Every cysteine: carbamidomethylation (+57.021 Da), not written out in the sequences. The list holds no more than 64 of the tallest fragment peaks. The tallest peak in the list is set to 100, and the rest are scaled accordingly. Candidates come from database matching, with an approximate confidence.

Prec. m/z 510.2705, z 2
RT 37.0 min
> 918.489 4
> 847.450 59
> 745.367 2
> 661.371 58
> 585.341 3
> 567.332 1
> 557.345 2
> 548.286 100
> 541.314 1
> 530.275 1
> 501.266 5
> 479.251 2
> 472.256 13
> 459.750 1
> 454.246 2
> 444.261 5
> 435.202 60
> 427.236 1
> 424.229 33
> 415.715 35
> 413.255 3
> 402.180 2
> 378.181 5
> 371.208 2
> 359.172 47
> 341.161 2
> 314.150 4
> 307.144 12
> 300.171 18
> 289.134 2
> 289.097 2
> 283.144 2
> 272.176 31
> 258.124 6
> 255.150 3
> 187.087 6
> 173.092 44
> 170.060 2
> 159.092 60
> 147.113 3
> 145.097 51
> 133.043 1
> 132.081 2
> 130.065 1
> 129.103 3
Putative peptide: TAWILGACK
Assignment confidence: secure
Precursor mass error: -0.5 ppm | Matched intensity: 96% | Bond coverage: 8 of 8 | Stretches of unproven order: none
Fragment matches:
y1+	147.113
y2+	307.144
y3+	378.181
y4+	435.202
y5+	548.286
y6+	661.371
y7+	847.450
y7++	424.229
y8+	918.489
y8++	459.750
b2+	173.092
b3+	359.172
b4+	472.256
b5+	585.341
y1-H2O+	129.103
y2-H2O+	289.134
y7-NH3++	415.715
b3-H2O+	341.161
b4-H2O+	454.246
b5-H2O+	567.332
a2+	145.097
a4+	444.261
a5+	557.345
parent-H2O++	501.266
int AW	258.124
int WI-CO	272.176
int GAC	289.097
int WI	300.171
int AWI	371.208
int LGAC	402.180
int WIL	413.255
Imm-C(cam)	133.043
Imm-W	159.092

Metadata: Conditions of this sample: run type: standard. Precursors were fragmented using HCD. The peptides are synthetic standards.